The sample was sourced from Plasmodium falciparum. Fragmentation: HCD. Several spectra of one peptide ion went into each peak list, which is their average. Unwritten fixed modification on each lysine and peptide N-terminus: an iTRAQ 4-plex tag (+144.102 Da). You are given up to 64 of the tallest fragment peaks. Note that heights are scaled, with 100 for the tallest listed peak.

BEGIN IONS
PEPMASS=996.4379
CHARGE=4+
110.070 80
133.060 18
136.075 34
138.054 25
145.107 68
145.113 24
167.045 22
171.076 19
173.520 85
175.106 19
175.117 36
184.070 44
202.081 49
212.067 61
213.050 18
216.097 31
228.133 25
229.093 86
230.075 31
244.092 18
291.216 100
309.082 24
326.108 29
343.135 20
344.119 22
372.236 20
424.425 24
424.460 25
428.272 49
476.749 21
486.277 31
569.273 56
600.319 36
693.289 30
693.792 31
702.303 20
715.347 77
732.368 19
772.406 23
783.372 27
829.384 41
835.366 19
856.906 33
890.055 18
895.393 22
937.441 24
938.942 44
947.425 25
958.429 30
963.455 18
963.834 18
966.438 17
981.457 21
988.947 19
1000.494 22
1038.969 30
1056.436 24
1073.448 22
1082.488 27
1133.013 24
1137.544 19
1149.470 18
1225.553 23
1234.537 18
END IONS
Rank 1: INNNDNEDNNTNSDTSSNYFSNNIHNNSEQHK [confident, 99%]
Modified residues: only the fixed ones | Elemental formula: C154[13C]6H240N52[15N]2O66 | Calculated mass: 3981.7226 Da | Bond coverage: 17 of 31 | Residues the ladder does not order: I1-N2, N9-D14, S17-Y19, S21-I24, S28-Q30
Fragment matches: 110.070 (immonium H) | 136.075 (immonium Y) | 145.107 (whole tag) | 184.070 (int NS-H2O) | 202.081 (int NS) | 216.097 (int NT) | 228.133 (int NI) | 229.093 (int NN) | 230.075 (int ND) | 244.092 (int NE) | 291.216 (y1) | 343.135 (int NNN) | 344.119 (int NND) | 372.236 (b2) | 428.272 (y2) | 486.277 (b3) | 569.273 (y8²⁺) | 600.319 (b4) | 715.347 (b5) | 772.406 (y5) | 783.372 (y12²⁺) | 829.384 (b6) | 856.906 (y13²⁺) | 958.429 (b7) | 1000.494 (y7) | 1038.969 (y16²⁺) | 1056.436 (b8-NH3) | 1073.448 (b8) | 1082.488 (y17²⁺) | 1133.013 (y18²⁺) | 1137.544 (y8) | 1225.553 (y20-NH3²⁺)